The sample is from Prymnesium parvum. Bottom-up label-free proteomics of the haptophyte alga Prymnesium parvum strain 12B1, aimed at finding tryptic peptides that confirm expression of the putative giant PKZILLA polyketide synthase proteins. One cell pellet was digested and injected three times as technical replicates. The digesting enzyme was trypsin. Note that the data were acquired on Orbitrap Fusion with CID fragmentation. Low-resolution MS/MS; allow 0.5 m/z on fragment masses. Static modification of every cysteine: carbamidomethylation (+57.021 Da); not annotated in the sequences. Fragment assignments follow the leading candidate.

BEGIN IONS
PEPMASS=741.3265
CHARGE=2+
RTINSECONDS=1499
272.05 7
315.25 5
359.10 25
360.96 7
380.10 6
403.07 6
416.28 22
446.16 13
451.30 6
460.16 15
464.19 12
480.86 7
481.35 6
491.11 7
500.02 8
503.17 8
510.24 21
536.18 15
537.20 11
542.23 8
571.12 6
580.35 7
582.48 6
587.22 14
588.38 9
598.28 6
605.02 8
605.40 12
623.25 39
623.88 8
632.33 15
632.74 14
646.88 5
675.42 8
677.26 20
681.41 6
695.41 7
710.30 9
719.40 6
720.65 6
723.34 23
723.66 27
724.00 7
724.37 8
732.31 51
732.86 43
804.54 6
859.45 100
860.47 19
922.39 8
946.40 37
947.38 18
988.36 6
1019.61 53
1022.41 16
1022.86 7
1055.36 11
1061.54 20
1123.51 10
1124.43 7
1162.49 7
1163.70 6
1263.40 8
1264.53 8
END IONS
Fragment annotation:
mz,ion
272.05,y2
359.10,y3
403.07,b4-H2O
460.16,y4
536.18,b5
623.25,b6
632.33,y12 2+
675.42,y6
732.31,precursor-H2O 2+
859.45,y8
860.47,y8 iso1
946.40,y9
947.38,y9 iso1
1022.41,b10
1061.54,y10
1123.51,b11
1124.43,b11 iso1
1162.49,y11
Sequences that fit:
1. SMTTDSPSSQTSPR (99%)
Formula: C57H96N18O26S
Calculated monoisotopic mass: 1480.6464 Da
Matched intensity: 45%
Bond coverage: 9 of 13
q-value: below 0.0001
Taxon: Prymnesium parvum